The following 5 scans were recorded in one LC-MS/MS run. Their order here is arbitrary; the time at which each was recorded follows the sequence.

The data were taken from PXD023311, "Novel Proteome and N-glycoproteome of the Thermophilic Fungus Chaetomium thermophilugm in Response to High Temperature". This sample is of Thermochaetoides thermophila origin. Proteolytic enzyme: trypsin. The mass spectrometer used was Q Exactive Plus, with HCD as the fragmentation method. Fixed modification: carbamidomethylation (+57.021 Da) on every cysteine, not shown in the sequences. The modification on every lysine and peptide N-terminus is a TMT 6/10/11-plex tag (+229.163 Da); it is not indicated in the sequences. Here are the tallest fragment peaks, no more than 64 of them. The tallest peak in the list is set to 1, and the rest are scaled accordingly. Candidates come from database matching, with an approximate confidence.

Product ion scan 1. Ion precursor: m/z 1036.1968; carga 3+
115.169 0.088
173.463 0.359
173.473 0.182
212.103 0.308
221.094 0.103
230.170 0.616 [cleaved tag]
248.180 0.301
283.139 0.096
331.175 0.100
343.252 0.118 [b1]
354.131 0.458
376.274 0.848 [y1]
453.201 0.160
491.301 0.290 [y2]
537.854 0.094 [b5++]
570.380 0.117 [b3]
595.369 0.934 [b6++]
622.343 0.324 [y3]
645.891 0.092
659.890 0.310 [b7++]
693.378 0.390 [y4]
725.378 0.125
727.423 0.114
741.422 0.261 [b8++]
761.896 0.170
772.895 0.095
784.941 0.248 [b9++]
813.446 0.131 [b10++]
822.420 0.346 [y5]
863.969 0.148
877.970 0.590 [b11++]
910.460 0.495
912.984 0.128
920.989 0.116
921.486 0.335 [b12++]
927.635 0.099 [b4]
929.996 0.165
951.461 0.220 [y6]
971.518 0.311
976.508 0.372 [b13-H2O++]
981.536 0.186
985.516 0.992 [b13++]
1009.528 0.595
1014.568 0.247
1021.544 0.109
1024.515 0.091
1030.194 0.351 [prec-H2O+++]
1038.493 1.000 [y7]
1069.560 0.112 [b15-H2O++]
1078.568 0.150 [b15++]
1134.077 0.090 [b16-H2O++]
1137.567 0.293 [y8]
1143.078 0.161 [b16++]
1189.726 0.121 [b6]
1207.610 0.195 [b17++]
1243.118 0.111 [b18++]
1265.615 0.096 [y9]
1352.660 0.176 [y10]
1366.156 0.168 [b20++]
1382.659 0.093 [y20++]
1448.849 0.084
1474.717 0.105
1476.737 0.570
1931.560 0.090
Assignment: LNIKFDEYSGESQVSEEAMDK, firm
Eluted at 26.0 min

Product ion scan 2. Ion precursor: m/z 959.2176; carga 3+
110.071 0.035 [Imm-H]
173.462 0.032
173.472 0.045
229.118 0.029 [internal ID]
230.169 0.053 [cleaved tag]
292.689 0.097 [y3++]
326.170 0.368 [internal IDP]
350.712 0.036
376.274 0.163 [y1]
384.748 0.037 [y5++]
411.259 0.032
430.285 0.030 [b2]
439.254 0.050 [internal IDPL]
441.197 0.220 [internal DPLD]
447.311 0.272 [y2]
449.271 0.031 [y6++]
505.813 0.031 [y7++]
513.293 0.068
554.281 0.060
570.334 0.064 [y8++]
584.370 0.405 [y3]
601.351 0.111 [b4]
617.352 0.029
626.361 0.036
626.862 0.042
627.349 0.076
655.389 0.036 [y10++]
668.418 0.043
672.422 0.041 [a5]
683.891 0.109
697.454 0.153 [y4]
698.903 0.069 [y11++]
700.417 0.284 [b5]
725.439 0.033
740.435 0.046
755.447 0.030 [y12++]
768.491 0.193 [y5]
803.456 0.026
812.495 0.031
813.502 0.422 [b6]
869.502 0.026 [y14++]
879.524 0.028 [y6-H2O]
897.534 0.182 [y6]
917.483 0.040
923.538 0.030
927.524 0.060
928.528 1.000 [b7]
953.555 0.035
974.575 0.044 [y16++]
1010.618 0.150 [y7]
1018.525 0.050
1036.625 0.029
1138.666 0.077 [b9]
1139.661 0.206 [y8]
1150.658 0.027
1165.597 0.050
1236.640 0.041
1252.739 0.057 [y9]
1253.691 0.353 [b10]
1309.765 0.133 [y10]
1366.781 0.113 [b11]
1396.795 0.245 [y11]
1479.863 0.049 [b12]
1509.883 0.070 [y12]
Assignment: SLGNVIDPLDIISGIELEALHAK, firm
Eluted at 37.7 min

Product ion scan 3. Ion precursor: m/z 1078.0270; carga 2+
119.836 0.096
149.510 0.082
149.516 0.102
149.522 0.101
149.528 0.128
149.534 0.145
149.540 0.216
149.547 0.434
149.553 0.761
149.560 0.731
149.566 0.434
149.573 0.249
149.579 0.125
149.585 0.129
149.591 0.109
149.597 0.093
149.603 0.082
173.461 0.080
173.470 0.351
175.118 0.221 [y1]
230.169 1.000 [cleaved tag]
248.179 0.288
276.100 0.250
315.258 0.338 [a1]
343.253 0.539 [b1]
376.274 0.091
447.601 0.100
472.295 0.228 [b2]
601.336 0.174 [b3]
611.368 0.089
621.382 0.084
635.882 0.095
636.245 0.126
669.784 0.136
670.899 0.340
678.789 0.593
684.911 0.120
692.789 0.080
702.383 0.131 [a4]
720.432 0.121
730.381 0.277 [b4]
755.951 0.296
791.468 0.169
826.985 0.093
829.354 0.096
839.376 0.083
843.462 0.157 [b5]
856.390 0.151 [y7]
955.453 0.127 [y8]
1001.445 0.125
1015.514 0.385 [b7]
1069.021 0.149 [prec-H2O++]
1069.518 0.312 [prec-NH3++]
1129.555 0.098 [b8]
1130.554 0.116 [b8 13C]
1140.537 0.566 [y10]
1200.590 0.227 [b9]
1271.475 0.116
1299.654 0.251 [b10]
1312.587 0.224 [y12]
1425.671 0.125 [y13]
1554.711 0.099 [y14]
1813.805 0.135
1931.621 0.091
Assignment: IEEELGDNAVYAGENFR, firm
Eluted at 26.8 min

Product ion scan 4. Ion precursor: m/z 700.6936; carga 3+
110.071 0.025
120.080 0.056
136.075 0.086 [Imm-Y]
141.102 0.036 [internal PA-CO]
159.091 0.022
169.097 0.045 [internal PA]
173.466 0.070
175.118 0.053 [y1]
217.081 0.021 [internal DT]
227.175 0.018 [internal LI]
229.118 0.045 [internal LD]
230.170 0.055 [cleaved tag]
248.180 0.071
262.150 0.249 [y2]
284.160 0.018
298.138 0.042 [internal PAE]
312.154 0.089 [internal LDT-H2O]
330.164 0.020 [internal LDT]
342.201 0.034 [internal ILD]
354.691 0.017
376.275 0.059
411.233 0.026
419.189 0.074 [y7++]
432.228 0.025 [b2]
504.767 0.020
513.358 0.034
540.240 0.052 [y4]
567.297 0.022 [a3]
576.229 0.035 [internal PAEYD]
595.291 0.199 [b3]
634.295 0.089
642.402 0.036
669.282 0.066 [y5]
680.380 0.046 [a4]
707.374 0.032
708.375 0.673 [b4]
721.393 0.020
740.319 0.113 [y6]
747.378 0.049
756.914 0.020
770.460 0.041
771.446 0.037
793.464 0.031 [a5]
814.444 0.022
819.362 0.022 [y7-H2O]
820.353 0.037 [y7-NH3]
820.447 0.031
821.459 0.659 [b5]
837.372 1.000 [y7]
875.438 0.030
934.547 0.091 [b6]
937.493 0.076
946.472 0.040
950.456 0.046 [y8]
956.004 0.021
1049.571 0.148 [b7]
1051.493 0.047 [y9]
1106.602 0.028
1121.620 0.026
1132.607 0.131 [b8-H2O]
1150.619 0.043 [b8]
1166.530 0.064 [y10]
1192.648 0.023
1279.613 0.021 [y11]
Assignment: DSYLILDTLPAEYDSR, firm
Eluted at 31.9 min

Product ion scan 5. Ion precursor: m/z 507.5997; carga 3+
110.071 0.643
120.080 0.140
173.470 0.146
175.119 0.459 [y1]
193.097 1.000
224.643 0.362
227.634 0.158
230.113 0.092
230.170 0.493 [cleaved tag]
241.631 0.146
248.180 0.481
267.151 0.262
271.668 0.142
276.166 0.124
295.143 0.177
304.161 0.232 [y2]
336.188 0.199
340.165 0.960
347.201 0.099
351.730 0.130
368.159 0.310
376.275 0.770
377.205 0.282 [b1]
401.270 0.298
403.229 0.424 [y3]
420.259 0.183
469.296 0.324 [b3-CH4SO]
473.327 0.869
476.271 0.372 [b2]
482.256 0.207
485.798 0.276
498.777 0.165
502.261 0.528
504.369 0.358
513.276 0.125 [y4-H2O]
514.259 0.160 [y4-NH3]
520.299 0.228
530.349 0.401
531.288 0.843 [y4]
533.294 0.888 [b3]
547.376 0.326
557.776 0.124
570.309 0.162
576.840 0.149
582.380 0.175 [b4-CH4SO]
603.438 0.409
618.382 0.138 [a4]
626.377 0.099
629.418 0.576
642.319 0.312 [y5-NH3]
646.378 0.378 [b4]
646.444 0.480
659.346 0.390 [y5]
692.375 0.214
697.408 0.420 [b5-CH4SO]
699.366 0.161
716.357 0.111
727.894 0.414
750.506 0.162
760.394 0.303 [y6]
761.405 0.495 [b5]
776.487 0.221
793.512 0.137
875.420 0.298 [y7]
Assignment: M(+15.99)VGLDTQQVER, firm
Eluted at 14.4 min